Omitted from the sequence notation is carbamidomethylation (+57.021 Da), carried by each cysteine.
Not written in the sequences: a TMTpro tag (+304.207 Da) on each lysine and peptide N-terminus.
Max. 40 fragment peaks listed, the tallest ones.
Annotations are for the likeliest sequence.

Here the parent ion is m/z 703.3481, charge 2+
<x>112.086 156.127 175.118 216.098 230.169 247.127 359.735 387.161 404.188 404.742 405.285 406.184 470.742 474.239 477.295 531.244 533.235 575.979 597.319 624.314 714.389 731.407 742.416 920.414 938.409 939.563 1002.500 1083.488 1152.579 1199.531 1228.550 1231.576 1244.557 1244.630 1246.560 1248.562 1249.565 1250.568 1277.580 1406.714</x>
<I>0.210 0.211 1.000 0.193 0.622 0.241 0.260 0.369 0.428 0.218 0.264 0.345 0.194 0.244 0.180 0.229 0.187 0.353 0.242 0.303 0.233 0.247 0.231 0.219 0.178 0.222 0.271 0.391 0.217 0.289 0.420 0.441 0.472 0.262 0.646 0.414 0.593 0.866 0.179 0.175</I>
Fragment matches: y1 +R at 175.118 | y4 +GGD at 404.188 | y5 +E at 533.235 | y8 +EYL at 938.409 | b2 +YE at 597.319 | b5 +YLE at 1002.500 | b8 +GGD at 1231.576 | y4-17 at 387.161 | y8-18 at 920.414 | immonium R-17 at 112.086
Possible peptides:
#1 YEYLEGGDR	0.98
Mods: only the fixed ones
Molecular formula: C56[13C]7H93N13[15N]2O21
Calculated monoisotopic mass: 1404.6846 Da
Share of listed intensity explained: 27%
Species: Homo sapiens
Stretches of unproven order: Y3-L4, G6-D8

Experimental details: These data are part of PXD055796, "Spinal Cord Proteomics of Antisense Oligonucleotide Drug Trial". Sample source (organism): Homo sapiens. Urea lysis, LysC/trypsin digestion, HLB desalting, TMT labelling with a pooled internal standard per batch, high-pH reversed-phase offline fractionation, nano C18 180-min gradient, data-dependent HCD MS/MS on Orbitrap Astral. enzyme=trypsin. The measurements used Orbitrap Astral as the mass spectrometer and HCD for fragmentation.